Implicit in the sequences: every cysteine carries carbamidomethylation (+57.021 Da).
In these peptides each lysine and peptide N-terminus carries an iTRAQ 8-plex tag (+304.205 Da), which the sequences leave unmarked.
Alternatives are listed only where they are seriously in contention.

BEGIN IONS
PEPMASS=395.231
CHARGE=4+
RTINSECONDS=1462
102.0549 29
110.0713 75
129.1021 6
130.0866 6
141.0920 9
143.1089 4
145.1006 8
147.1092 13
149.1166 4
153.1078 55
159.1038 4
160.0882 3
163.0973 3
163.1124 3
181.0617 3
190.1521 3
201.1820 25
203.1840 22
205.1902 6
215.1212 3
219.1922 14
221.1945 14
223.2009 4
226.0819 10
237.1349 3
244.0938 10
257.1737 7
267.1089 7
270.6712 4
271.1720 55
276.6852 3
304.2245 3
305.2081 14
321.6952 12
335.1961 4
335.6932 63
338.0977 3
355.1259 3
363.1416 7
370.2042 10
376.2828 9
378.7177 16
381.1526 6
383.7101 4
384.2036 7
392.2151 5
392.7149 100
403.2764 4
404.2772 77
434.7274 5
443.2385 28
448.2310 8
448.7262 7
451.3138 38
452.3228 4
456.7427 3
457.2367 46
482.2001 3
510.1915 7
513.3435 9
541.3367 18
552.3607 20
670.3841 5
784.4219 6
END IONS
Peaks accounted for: [(451.3138, "y1 +K"), (552.3607, "y2 +T"), (276.6852, "y2²⁺"), (392.2151, "y7³⁺"), (404.2772, "b1 +V"), (541.3367, "b2 +H"), (271.1720, "b2²⁺"), (670.3841, "b3 +E"), (335.6932, "b3²⁺"), (784.4219, "b4 +N"), (392.7149, "b4²⁺"), (457.2367, "b5²⁺ +E"), (383.7101, "b4-H2O²⁺"), (384.2036, "b4-NH3²⁺"), (448.2310, "b5-H2O²⁺"), (448.7262, "b5-NH3²⁺"), (376.2828, "a1"), (513.3435, "a2"), (226.0819, "internal EN-H2O"), (244.0938, "internal EN"), (267.1089, "internal HE"), (363.1416, "internal HEN-H2O"), (381.1526, "internal HEN"), (510.1915, "internal HENE"), (102.0549, "immonium E"), (110.0713, "immonium H")]
Likeliest peptide: VHENEITK, very strong, 99%
Mods: only the fixed ones
Chemical formula: C55[13C]14H116N18[15N]2O21
Calculated monoisotopic mass: 1576.9034 Da
Explained intensity: 65%
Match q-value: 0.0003
Observed mass: 1576.895 Da
Residues the ladder does not order: none

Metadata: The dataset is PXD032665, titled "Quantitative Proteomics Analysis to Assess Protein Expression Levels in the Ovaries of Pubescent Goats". The sample under study is from Capra hircus. Sample conditions: strain: Anhui white goat; material: ovary; itraq mix: prepubertal and pubertal ovaries. The sample was digested using trypsin. Measured on Q Exactive HF.